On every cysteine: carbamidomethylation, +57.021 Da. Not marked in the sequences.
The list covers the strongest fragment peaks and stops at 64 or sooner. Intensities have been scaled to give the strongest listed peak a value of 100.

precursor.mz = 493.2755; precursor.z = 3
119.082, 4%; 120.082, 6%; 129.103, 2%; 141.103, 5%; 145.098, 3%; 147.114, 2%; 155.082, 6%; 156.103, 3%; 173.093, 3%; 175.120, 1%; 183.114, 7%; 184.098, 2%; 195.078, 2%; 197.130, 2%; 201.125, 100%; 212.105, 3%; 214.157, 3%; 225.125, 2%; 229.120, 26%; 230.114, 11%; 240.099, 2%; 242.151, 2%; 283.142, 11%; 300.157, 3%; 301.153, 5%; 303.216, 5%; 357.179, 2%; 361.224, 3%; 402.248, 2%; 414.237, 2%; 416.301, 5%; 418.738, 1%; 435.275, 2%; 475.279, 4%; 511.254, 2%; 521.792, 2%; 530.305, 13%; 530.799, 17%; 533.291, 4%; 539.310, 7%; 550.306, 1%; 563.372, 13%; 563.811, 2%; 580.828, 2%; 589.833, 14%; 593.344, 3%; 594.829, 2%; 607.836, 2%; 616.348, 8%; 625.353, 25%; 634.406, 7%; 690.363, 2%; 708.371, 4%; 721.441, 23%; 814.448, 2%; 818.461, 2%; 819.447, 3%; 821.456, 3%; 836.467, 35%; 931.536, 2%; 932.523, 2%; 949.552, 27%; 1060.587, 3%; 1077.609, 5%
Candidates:
1) N[Deamidated]LATQLDSAFIRK | 0.99
PTMs: deamidation on N1; Precursor mass error: +7.5 ppm; Share of listed intensity explained: 87%; Bond coverage: 11 of 12; Protein: Aldehyde dehydrogenase family 3 member B1 (ALDH3B1, P43353); Position in protein: 90-102; Organism: Homo sapiens; Observed mass: 1476.805 Da
Annotation: 120.082 imm. F; 129.103 y1-H2O; 145.098 int AT-CO; 147.114 y1; 155.082 int AT-H2O; 173.093 int AT; 201.125 a2; 212.105 int TQ-H2O; 214.157 int QL-CO; 229.120 b2; 230.114 int TQ; 242.151 int QL; 283.142 int ATQ-H2O; 300.157 b3; 301.153 int ATQ; 303.216 y2; 357.179 int QLD; 361.224 y6(2+); 414.237 int LATQ; 416.301 y3; 418.738 y7(2+); 475.279 y8(2+); 511.254 b5-H2O; 530.305 y9-H2O(2+); 530.799 y9-NH3(2+); 539.310 y9(2+); 563.372 y4; 580.828 y10-H2O(2+); 589.833 y10(2+); 616.348 y11-H2O(2+); 625.353 y11(2+); 634.406 y5; 721.441 y6; 818.461 y7-H2O; 819.447 y7-NH3; 836.467 y7; 931.536 y8-H2O; 932.523 y8-NH3; 949.552 y8; 1060.587 y9-NH3; 1077.609 y9

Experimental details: Sample from Homo sapiens. Protease for the digest: trypsin. Fragmentation was done with HCD.